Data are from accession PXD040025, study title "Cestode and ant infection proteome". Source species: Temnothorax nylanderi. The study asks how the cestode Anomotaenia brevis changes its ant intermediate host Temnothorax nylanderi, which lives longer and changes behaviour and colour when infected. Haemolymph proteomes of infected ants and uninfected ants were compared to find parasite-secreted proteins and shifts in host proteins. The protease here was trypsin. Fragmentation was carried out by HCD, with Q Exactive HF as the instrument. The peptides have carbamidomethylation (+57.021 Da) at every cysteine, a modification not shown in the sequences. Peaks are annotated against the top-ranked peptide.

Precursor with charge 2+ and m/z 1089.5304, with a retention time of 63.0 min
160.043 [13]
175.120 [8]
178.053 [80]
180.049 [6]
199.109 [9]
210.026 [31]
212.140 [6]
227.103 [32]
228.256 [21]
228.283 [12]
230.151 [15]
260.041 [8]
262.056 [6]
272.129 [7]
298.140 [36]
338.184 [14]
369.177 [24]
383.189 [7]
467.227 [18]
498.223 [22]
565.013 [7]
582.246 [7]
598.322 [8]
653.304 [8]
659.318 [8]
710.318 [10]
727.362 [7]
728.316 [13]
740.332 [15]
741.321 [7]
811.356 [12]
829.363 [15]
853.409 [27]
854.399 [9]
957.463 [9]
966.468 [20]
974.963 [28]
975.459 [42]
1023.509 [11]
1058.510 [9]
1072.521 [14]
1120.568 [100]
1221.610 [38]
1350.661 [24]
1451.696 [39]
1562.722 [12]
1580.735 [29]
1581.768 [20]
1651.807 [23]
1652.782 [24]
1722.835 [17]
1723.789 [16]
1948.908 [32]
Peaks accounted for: y1+ +R = 175.120, y2+ +Y = 338.184, y3+ +E = 467.227, y4+ +D = 582.246, y6+ +SA = 740.332, y7+ +L = 853.409, y9+ +GI = 1023.509, y10+ +P = 1120.568, y11+ +T = 1221.610, y12+ +E = 1350.661, y13+ +T = 1451.696, y14+ +E = 1580.735, y15+ +A = 1651.807, y16+ +A = 1722.835, y18+ +PE = 1948.908, y18++ = 974.963, b2+ +TK = 230.151, b6+ = 598.322, b7+ +E = 727.362, b9+ +TE = 957.463, b10+ +T = 1058.510, y14-H2O+ = 1562.722, b2-H2O+ = 212.140, internal TP = 199.109, internal PE = 227.103, internal PEA = 298.140, internal PEAA = 369.177, internal PEAAE = 498.223, y18++ M+1 = 975.459
Putative peptide: TKPEAAETETPGILSADEYR (confident)
Chemical formula: C93H148N24O36
Theoretical neutral mass: 2177.0488 Da
Bonds covered: 15 of 19
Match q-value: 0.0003
Measured neutral mass: 2177.046 Da
Order taken from the database: T1-K2, P3-E4, G12-I13, S15-A16